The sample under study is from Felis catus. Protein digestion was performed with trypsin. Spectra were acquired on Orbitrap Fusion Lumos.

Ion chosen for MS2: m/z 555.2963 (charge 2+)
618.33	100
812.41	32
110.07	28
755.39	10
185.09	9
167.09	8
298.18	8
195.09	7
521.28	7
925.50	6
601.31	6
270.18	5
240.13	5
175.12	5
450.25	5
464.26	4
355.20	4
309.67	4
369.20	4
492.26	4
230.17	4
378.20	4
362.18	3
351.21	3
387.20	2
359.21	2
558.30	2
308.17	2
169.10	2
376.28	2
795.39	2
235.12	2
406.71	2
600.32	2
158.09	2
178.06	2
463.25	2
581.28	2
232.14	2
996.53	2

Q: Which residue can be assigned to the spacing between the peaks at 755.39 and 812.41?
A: Gap: 57.02 | Match: glycine (G) | Residue mass: 57.02

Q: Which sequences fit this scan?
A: {"(ac)-AALGHPAAFGR": "99%"}

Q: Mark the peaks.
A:
mz,ion
175.12,y1
232.14,y2
450.25,y4
521.28,y5
618.33,y6
309.67,y6 2+
755.39,y7
378.20,y7 2+
812.41,y8
406.71,y8 2+
925.50,y9
463.25,y9 2+
996.53,y10
185.09,b2
298.18,b3
355.20,b4
492.26,b5
158.09,y1-NH3
362.18,y3-NH3
601.31,y6-NH3
795.39,y8-NH3
270.18,a3
464.26,a5
167.09,int GH-CO
169.10,int PA
195.09,int GH
235.12,int HP
240.13,int PAA
308.17,int LGH
387.20,int PAAF
110.07,imm(H)

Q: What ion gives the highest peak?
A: The peak at m/z 618.33 is assigned to y6, which represents the last 6 residues (PAAFGR), charge 1+.

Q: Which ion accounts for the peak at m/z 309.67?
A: m/z: 309.67 | Ion: y6 2+ | Description: the last 6 residues (PAAFGR), charge 2+

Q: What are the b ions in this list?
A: b2, b3, b4 and b5.

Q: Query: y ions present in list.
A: y1, y2, y4, y5, y6, y7, y8, y9 and y10.